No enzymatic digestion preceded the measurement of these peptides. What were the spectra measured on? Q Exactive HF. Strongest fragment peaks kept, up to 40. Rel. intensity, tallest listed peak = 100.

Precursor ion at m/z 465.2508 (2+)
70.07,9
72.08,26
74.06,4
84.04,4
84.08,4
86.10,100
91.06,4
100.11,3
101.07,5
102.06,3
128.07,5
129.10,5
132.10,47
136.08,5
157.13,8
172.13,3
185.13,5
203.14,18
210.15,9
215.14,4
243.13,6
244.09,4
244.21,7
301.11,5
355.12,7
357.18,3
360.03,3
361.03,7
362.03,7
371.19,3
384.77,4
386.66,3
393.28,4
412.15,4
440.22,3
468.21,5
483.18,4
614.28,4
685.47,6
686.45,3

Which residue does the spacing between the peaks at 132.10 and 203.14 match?
Gap: 71.04 | Match: alanine (A) | Residue mass: 71.04

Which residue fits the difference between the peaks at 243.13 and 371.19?
The gap is 128.06, which matches glutamine (Q), residue mass 128.06.

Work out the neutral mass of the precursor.
In daltons, 928.487, from (m/z − 1.00728) × 2.

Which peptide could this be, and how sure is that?
LEQGDALAL
Match probability: 0.99

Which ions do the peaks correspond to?
* 84.04 = E-H2O immonium
* 86.10 = L/I immonium
* 101.07 = Q immonium
* 102.06 = E immonium
* 132.10 = y_1
* 185.13 = y_2-H2O
* 203.14 = y_2
* 215.14 = a_2
* 243.13 = b_2
* 244.09 = int. GDA
* 301.11 = int. QGD
* 357.18 = int. GDAL
* 371.19 = b_3
* 614.28 = b_6